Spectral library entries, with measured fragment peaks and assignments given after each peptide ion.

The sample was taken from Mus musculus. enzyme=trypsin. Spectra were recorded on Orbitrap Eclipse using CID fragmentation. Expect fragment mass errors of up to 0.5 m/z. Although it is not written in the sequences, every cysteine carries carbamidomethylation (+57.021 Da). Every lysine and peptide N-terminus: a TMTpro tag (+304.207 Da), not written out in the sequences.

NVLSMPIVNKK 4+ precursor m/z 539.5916
310.24   0.01
316.31   0.02
350.84   0.08
359.92   0.04
366.26   0.02
368.84   0.02
388.31   0.01
396.99   0.02
397.70   0.01
405.78   0.32
406.91   0.02
416.58   0.20 b5-H2O++
425.19   0.02
425.87   0.02
428.79   0.02
430.69   0.04
436.60   0.92 y6+++
442.58   0.06
451.42   0.22 y1
452.47   0.05 y1 13C
474.08   0.09 b6++
480.31   0.09 y7+++
490.11   0.03
499.63   0.21 y3++
504.95   0.01
509.09   0.06
509.93   0.02
518.61   0.06
527.07   0.02
528.02   0.02
530.30   0.01
530.99   0.03
548.81   0.05
549.34   0.06
563.41   0.02
564.48   0.02
568.71   0.01
569.39   0.61
570.47   0.02
579.87   0.07
580.56   0.06
583.81   0.03
605.68   0.07 y5++
631.46   0.03 b3
632.33   0.02
638.43   0.02
639.43   0.01
645.76   0.05
654.23   1.00 y6++
655.66   0.02
700.47   0.14 b4-H2O
701.48   0.06
718.43   0.08 b4
719.36   0.05
720.25   0.02
763.29   0.10 y8++
806.45   0.04
807.46   0.08
808.50   0.08
809.51   0.02
831.46   0.01
849.52   0.25 b5
850.56   0.09 b5 13C
851.53   0.03
Assignment confidence: 99%